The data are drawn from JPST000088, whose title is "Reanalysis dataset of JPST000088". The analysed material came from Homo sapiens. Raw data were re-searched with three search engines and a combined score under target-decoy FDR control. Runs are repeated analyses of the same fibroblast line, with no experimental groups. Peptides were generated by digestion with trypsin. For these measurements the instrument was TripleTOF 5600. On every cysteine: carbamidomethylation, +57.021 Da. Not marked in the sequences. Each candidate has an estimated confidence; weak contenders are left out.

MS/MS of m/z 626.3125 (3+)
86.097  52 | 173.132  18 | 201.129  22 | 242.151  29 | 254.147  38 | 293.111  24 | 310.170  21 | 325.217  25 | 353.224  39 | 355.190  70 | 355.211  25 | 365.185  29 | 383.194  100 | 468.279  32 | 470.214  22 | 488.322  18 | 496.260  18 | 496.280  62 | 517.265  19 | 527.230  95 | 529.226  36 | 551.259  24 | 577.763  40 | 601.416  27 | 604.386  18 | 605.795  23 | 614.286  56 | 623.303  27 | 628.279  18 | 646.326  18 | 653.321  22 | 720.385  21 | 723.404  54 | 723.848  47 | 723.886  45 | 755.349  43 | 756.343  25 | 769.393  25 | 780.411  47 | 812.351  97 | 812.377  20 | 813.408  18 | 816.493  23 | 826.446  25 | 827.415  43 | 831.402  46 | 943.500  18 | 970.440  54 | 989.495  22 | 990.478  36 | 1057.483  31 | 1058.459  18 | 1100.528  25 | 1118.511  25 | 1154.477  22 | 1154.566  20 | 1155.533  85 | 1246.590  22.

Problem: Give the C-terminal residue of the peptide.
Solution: Lysine (K)

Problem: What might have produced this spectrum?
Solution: [-17.0265]-QGTLIQVPSSAGEVGCYK 99%

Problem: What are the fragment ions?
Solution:
y3	470.214
y4	527.230
y6	755.349
y7	812.351
y9	970.440
y10	1057.483
y10²⁺	529.226
y11²⁺	577.763
b4	383.194
b5	496.280
b7	723.404
b4-H2O	365.185
L/I immonium	86.097

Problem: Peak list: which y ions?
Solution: y3, y4, y6, y7, y9, y10 and y11.

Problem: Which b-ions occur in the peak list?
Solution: b4, b5 and b7.

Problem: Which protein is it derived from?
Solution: Reversion-inducing cysteine-rich protein with Kazal motifs (RECK, O95980), residues 539 to 556.

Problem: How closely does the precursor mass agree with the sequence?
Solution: Calculated m/z: 626.3085; error: +6.4 ppm.